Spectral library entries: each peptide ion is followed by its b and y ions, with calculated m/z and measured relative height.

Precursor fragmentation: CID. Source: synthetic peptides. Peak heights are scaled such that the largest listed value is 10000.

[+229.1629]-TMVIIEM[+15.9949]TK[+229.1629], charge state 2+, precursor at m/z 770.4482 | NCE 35
331.218 2200 (b1+)
376.276 2700 (y1+)
377.204 400 (y4++)
433.746 100 (y5++)
462.258 5000 (b2+)
477.323 2600 (y2+)
561.327 10000 (b3+)
624.359 2300 (y3+)
674.411 9502 (b4+)
753.401 2700 (y4+)
787.495 5200 (b5+)
866.485 3799 (y5+)
916.538 7598 (b6+)
979.570 3799 (y6+)
1063.573 900 (b7+)
1078.638 1500 (y7+)
1164.621 700 (b8+)
1209.678 1400 (y8+)

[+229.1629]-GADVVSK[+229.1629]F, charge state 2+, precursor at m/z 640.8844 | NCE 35
287.192 300 (b1+)
355.226 100 (y4++)
358.229 400 (b2+)
473.256 6499 (b3+)
523.344 600 (y2+)
558.345 10000 (b7++)
572.324 1200 (b4+)
610.376 2100 (y3+)
671.393 1100 (b5+)
709.445 1200 (y4+)
758.425 300 (b6+)
808.513 5200 (y5+)
923.540 700 (y6+)
994.577 300 (y7+)

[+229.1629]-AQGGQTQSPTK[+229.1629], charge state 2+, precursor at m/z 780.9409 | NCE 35
301.207 857 (b1+)
376.276 2229 (y1+)
395.237 114 (y5++)
429.266 1028 (b2+)
445.761 343 (y6++)
477.323 114 (y2+)
486.287 857 (b3+)
538.301 629 (y8++)
543.309 514 (b4+)
566.812 57 (y9++)
574.376 5713 (y3+)
630.841 171 (y10++)
661.408 4629 (y4+)
671.367 2856 (b5+)
772.415 10000 (b6+)
789.467 1143 (y5+)
890.514 2457 (y6+)
900.474 1771 (b7+)
987.506 4285 (b8+)
1018.573 286 (y7+)
1075.594 2000 (y8+)
1084.558 114 (b9+)
1132.616 1543 (y9+)
1185.606 1257 (b10+)
1260.675 1543 (y10+)

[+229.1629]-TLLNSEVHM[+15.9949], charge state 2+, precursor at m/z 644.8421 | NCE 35
303.112 2727 (y2+)
402.181 1818 (y3+)
444.302 606 (b2+)
557.386 303 (b3+)
562.319 6665 (b8++)
618.255 303 (y5+)
671.429 606 (b4+)
758.461 303 (b5+)
887.504 5757 (b6+)
958.466 606 (y8+)
986.572 10000 (b7+)
1123.631 303 (b8+)

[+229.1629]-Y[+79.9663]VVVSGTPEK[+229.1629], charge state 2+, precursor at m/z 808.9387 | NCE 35
376.276 2200 (y1+)
473.200 1801 (b1+)
473.774 300 (y7++)
505.318 200 (y2+)
572.268 1500 (b2+)
572.842 400 (y9++)
602.371 6401 (y3+)
671.337 3501 (b3+)
703.419 900 (y4+)
760.440 10000 (y5+)
770.405 5098 (b4+)
847.472 5498 (y6+)
857.437 700 (b5+)
914.459 300 (b6+)
946.541 2500 (y7+)
1015.506 500 (b7+)
1045.609 1600 (y8+)
1112.559 100 (b8+)
1144.677 1100 (y9+)
1241.602 900 (b9+)

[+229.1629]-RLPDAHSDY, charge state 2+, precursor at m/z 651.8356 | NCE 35
296.622 100 (y5++)
356.221 900 (b4++)
386.271 300 (b1+)
391.740 100 (b5++)
460.269 1300 (b6++)
499.355 200 (b2+)
503.785 700 (b7++)
521.199 300 (y4+)
561.299 10000 (b8++)
592.236 1000 (y5+)
711.435 2800 (b4+)
782.472 400 (b5+)
804.316 200 (y7+)
917.400 100 (y8+)
919.531 100 (b6+)

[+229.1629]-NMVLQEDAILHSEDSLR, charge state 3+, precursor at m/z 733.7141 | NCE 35
288.203 200 (y2+)
344.213 900 (b1+)
375.235 2900 (y3+)
422.201 2600 (y7++)
475.254 1100 (b2+)
478.743 1300 (y8++)
490.262 900 (y4+)
535.285 600 (y9++)
570.804 2300 (y10++)
574.322 5200 (b3+)
619.305 1700 (y5+)
628.318 800 (y11++)
687.406 4299 (b4+)
692.839 300 (y12++)
706.337 7202 (y6+)
747.403 1300 (b11++)
790.919 1000 (b12++)
813.410 200 (y14++)
815.465 2600 (b5+)
843.396 10000 (y7+)
855.440 700 (b13++)
862.944 100 (y15++)
912.954 5498 (b14++)
928.465 100 (y16++)
944.507 1000 (b6+)
956.480 5898 (y8+)
1013.012 200 (b16++)
1059.534 2600 (b7+)
1069.564 1000 (y9+)
1130.571 3701 (b8+)
1140.601 400 (y10+)
1243.655 2400 (b9+)
1255.628 300 (y11+)
1356.740 1899 (b10+)
1384.670 200 (y12+)

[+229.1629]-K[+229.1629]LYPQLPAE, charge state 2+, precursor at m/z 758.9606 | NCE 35
316.150 1200 (y3+)
429.234 300 (y4+)
544.847 4500 (b5++)
587.428 1100 (b1+)
601.389 10000 (b6++)
649.915 500 (b7++)
654.346 1200 (y6+)
685.434 2500 (b8++)
700.512 400 (b2+)
817.409 200 (y7+)
863.576 2400 (b3+)
1088.687 700 (b5+)
1201.771 3401 (b6+)

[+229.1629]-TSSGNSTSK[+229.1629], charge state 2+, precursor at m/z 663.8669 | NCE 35
331.218 3701 (b1+)
376.276 3101 (y1+)
418.250 2500 (b2+)
463.308 3501 (y2+)
498.762 200 (y8++)
505.282 2400 (b3+)
562.303 1300 (b4+)
564.355 2500 (y3+)
651.387 3899 (y4+)
676.346 2400 (b5+)
763.378 2000 (b6+)
765.430 1400 (y5+)
822.452 4399 (y6+)
864.426 2400 (b7+)
909.484 4399 (y7+)
951.458 2600 (b8+)
996.516 10000 (y8+)